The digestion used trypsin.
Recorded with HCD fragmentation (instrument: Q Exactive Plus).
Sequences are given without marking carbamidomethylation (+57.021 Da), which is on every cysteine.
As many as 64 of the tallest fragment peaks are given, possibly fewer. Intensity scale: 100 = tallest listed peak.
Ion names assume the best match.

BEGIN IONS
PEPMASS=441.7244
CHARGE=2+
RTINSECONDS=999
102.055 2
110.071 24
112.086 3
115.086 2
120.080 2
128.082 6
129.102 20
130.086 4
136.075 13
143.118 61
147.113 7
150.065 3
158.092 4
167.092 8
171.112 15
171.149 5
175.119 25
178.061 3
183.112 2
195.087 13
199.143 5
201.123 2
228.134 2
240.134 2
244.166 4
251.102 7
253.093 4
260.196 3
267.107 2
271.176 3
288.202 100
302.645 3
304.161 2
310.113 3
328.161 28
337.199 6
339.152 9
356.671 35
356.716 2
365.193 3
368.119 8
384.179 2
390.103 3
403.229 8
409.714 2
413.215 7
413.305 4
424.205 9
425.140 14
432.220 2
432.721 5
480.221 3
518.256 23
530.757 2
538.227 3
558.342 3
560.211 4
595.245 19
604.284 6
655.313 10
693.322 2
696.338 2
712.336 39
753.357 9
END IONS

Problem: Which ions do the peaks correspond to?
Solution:
175.119 → y1
288.202 → y2
403.229 → y3
518.256 → y4
655.313 → y5
328.161 → y5^2
712.336 → y6
356.671 → y6^2
413.215 → y7^2
171.112 → b2
228.134 → b3
365.193 → b4
480.221 → b5
595.245 → b6
158.092 → y1-NH3
271.176 → y2-NH3
143.118 → a2
337.199 → a4
432.721 → p-H2O^2
167.092 → GH-CO internal
195.087 → GH internal
253.093 → HD internal
310.113 → GHD internal
368.119 → HDD internal
425.140 → GHDD internal
110.071 → Imm-H
112.086 → Imm-R-NH3

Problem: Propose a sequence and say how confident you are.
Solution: GLGHDDIR (high)